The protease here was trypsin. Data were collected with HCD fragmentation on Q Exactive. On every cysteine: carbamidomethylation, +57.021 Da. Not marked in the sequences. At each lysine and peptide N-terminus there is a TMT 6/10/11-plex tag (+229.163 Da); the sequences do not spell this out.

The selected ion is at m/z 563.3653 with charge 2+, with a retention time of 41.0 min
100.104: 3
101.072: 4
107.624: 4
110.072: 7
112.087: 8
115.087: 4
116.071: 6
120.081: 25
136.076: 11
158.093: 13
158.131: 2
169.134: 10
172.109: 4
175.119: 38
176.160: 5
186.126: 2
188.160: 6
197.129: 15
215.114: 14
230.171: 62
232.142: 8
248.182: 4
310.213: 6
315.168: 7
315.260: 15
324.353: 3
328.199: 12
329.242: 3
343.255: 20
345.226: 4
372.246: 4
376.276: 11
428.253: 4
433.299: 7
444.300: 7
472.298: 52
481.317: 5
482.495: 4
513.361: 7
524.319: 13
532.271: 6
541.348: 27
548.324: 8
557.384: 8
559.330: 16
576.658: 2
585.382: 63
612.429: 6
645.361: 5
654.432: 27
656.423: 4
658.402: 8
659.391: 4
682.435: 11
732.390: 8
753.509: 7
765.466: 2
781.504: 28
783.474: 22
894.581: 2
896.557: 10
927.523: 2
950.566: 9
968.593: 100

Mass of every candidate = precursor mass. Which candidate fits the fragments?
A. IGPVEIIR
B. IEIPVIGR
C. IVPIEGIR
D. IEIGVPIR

IEIPVIGR (B).

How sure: secure, 99%
Peak annotations: 175.119 y1 | 232.142 y2 | 345.226 y3 | 541.348 y5 | 654.432 y6 | 783.474 y7 | 343.255 b1 | 472.298 b2 | 585.382 b3 | 682.435 b4 | 781.504 b5 | 894.581 b6 | 158.093 y1-NH3 | 215.114 y2-NH3 | 328.199 y3-NH3 | 524.319 y5-NH3 | 765.466 y7-H2O | 315.260 a1 | 557.384 a3 | 753.509 a5 | 169.134 PV-CO internal | 197.129 PV internal | 310.213 IPV internal | 112.087 imm. R-NH3 | 230.171 tag ion